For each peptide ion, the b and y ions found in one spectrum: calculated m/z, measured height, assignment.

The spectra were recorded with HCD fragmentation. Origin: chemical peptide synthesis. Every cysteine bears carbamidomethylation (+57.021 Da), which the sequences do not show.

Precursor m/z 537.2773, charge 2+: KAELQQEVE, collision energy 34
148.060 100 (y1) / 200.139 6 (b2) / 247.129 15 (y2) / 285.666 5 (b5++) / 329.182 6 (b3) /
349.695 5 (b6++) / 414.217 5 (b7++) / 442.266 9 (b4) / 570.325 12 (b5) / 698.383 12 (b6) /
745.373 4 (y6) / 827.426 24 (b7) / 926.494 7 (b8)

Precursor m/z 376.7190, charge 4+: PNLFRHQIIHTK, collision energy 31
147.113 52 (y1) / 193.113 11 (y3++) / 212.103 37 (b2) / 248.160 65 (y2) / 249.655 3 (y4++) /
255.810 4 (b6+++) / 298.496 9 (b7+++) / 306.197 2 (y5++) / 314.682 6 (b5++) / 325.187 9 (b3) /
383.211 46 (b6++) / 385.219 69 (y3) / 393.896 6 (y9+++) / 431.591 8 (y10+++) / 447.241 100 (b7++) /
453.254 7 (b11+++) / 469.605 3 (y11+++) / 472.255 4 (b4) / 498.303 32 (y4) / 503.783 24 (b8++) /
516.807 13 (y8++) / 590.341 42 (y9++) / 611.388 11 (y5) / 628.357 12 (b5) / 646.883 9 (y10++) /
739.446 5 (y6) / 765.415 22 (b6) / 893.474 10 (b7) / 1006.558 3 (b8)

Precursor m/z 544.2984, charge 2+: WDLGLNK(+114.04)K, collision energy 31
147.113 15 (y1) / 302.114 72 (b2) / 389.251 23 (y2) / 393.745 5 (y6++) / 415.198 5 (b3) /
472.219 4 (b4) / 503.294 31 (y3) / 616.378 25 (y4) / 673.399 99 (y5) / 786.483 100 (y6) /
901.510 72 (y7)

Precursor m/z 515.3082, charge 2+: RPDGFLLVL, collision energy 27
132.102 12 (y1) / 231.170 19 (y2) / 343.685 5 (b6++) / 369.188 1 (b3) / 400.227 20 (b7++) /
449.761 10 (b8++) / 573.278 4 (b5) / 686.362 32 (b6) / 799.446 100 (b7) / 898.515 24 (b8)